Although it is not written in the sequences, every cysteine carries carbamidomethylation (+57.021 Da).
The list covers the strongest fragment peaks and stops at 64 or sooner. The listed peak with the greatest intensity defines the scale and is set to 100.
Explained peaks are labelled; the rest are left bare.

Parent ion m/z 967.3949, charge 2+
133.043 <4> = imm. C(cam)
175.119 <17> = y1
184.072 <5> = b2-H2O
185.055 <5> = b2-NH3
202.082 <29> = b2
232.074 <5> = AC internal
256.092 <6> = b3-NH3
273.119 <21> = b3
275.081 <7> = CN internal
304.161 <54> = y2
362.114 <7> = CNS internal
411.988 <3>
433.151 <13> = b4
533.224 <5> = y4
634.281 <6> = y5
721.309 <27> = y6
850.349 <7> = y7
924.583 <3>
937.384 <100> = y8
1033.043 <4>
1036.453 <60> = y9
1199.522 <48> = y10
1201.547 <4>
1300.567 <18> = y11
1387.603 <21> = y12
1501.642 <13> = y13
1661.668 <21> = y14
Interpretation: NSACNSTYVSESTNDER
Confidence: high
Other contenders: -
Mods: only the fixed ones | Chemical formula: C74H116N24O35S | Calculated mass: 1932.7756 Da | Intensity explained: 97% | Bond coverage: 14 of 16 | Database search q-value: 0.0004 | Taxon: Nematostella vectensis | Precursor neutral mass: 1932.775 Da

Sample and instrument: Taxonomy: Nematostella vectensis. Digestion enzyme: trypsin. Acquisition instrument: Q Exactive. Peaks come from MaxQuant's processed lists, in which most multiply charged fragments are given as 1+.